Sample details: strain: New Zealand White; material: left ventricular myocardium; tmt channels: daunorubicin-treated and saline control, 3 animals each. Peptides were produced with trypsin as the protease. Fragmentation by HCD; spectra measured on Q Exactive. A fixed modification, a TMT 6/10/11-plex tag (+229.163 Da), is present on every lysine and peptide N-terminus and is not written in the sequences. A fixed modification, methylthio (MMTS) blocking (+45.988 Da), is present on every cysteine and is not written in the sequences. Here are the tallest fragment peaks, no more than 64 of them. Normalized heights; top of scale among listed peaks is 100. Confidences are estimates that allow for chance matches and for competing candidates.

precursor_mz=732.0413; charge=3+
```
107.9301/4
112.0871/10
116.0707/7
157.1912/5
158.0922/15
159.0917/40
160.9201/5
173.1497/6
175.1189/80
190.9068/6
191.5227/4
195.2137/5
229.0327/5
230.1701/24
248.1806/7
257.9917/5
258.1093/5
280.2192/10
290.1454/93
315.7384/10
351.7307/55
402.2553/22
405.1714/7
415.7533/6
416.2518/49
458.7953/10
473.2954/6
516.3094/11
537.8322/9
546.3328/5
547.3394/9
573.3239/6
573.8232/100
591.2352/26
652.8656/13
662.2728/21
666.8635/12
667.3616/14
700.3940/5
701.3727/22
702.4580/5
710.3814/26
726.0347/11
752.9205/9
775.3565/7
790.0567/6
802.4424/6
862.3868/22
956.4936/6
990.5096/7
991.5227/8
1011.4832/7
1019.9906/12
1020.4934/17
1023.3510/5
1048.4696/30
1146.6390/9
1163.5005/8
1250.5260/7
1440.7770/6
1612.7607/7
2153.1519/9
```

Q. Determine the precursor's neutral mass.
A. Result 2193.102 Da; calc: (m/z − 1.00728) × 3.

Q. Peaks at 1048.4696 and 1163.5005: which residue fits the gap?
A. The step is 115.0309; aspartate (D) has residue mass 115.0269 and matches it.

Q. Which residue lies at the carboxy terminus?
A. The residue is arginine (R).

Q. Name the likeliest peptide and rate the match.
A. KDELSDWSLAGEDDR
P(correct): 99%

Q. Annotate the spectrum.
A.
m/z 573.8232: b6++
m/z 290.1454: y2+
m/z 175.1189: y1+
m/z 351.7307: b2++
m/z 416.2518: b3++
m/z 159.0917: imm(W)
m/z 1048.4696: y9+
m/z 710.3814: b8++
m/z 591.2352: y5+
m/z 230.1701: cleaved tag
m/z 862.3868: y8+
m/z 701.3727: b8-H2O++
m/z 662.2728: y6+
m/z 158.0922: y1-NH3+
m/z 667.3616: b7++ isotope
m/z 666.8635: b7++
m/z 726.0347: p-H2O+++
m/z 516.3094: b5++
m/z 112.0871: imm(R-NH3)
m/z 1146.6390: b6+
m/z 1163.5005: y10+
m/z 775.3565: y7+
m/z 405.1714: y3+
m/z 1250.5260: y11+
m/z 802.4424: b10++
m/z 702.4580: b2+
m/z 258.1093: internal AGE

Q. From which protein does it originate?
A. FMR1 autosomal homolog 1 (FXR1, A0A5F9DA28), residues 549 to 563.

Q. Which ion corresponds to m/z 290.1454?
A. That's y2+ at m/z 290.1454, in other words the last 2 residues (DR), charge 1+.